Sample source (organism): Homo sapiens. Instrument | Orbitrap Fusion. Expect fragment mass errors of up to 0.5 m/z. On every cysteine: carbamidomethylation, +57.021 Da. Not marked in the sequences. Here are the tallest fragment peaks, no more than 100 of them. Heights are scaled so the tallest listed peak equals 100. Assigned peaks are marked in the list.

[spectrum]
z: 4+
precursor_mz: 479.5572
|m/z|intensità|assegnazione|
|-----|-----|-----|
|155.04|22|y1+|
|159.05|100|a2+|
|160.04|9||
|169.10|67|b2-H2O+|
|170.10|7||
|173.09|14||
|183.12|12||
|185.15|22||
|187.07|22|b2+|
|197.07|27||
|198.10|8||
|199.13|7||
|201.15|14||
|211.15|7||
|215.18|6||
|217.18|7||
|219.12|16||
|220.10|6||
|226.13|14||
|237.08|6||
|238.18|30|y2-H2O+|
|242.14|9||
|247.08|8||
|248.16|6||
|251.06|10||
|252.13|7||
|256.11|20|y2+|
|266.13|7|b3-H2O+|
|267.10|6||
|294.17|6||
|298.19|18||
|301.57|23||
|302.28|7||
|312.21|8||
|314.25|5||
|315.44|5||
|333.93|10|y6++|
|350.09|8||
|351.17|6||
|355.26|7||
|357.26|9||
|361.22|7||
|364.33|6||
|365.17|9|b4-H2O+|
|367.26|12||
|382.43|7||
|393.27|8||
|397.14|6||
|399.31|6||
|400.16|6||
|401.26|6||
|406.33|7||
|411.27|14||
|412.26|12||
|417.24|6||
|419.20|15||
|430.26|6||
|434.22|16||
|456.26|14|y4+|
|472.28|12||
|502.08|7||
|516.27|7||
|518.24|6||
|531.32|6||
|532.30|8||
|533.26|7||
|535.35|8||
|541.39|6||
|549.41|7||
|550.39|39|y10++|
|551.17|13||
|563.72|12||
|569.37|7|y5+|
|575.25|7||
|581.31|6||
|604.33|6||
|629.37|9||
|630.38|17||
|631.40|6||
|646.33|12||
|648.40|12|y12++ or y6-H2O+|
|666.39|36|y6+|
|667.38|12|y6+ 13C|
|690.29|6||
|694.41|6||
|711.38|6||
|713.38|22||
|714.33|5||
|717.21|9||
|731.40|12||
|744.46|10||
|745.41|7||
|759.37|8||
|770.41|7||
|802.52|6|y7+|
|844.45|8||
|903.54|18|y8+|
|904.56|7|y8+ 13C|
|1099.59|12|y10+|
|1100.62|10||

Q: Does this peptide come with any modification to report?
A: Yes - a heavy SILAC label on K6, a heavy SILAC label on K12 and a heavy SILAC label on K18.

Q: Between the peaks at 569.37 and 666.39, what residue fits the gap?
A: The gap equals 97.02 and corresponds to proline (P), which has a residue mass of 97.05.

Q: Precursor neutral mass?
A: Applying (m/z − 1.00728) × 4 yields 1914.200 Da.

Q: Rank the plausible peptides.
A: SVPVTK(+8)PVPVTK(+8)PITVTK(+8)
Est. probability: 99%

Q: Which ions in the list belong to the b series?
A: b2.